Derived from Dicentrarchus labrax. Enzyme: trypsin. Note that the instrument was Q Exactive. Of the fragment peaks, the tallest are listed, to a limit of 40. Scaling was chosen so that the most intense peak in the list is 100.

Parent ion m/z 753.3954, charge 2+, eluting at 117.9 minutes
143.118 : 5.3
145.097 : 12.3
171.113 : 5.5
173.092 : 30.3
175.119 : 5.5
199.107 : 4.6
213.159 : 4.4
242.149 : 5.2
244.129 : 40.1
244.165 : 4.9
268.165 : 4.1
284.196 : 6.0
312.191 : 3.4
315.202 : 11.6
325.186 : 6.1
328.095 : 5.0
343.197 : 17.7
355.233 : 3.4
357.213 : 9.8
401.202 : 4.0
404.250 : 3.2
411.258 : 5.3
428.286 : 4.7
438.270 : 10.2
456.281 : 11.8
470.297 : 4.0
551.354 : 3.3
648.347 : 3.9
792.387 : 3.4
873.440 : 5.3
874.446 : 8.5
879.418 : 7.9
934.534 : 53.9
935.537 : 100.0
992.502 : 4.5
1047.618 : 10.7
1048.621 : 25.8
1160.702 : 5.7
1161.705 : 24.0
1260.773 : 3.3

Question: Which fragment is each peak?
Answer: 145.10 a_2, 173.09 b_2, 244.17 y_2, 268.17 b_3-H2O, 315.20 y_3, 401.20 b_4, 792.39 y_8, 879.42 y_9, 992.50 y_10

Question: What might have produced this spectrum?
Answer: TALDLLSGDFSAAPK 99%
Probably co-isolated: TAAVLLPTTAYILR, charge 2, m/z 751.95; its peaks: 175.12 y_1, 244.13 b_3, 343.20 b_4, 456.28 b_5, 934.53 y_8, 1047.62 y_9, 1160.70 y_10